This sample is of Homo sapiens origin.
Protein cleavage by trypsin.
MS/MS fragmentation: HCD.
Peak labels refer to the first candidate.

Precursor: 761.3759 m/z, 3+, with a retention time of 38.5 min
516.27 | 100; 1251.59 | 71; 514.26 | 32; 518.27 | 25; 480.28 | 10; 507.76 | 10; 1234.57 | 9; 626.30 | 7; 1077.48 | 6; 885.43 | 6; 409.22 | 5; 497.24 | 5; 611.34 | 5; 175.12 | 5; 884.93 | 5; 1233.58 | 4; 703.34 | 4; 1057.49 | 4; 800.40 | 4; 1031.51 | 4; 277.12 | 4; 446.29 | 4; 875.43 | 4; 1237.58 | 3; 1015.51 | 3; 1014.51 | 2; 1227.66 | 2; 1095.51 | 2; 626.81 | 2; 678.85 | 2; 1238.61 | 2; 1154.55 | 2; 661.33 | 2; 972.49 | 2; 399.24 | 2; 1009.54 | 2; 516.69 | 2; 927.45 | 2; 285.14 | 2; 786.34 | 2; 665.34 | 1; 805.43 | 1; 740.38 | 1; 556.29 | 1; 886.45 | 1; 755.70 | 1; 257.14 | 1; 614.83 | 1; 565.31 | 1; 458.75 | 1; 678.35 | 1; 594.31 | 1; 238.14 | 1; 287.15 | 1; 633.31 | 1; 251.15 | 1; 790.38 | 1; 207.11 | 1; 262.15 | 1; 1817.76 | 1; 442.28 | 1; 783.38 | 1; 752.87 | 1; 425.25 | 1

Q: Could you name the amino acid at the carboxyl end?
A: Residue: arginine (R).

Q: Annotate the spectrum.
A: [(175.12, "y1+"), (611.34, "y5+"), (740.38, "y6+"), (1057.49, "y9+"), (1154.55, "y10+"), (1251.59, "y11+"), (626.30, "y11++"), (884.93, "y15++"), (399.24, "b3+"), (514.26, "b4+"), (661.33, "b5+"), (409.22, "b6++"), (458.75, "b7++"), (1031.51, "b8+"), (516.27, "b8++"), (678.85, "b11++"), (594.31, "y5-NH3+"), (1233.58, "y11-H2O+"), (1234.57, "y11-NH3+"), (497.24, "b4-NH3+"), (800.40, "b6-NH3+"), (1014.51, "b8-NH3+"), (507.76, "b8-NH3++"), (755.70, "precursor-NH3+++"), (518.27, "int(DFRV)"), (885.43, "y15++ isotope")]

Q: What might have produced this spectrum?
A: RLEDFRVDPPMGEEGNHKR 0.99

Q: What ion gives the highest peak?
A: The identity of the m/z 516.27 peak is b8++: the first 8 residues (RLEDFRVD), charge 2+.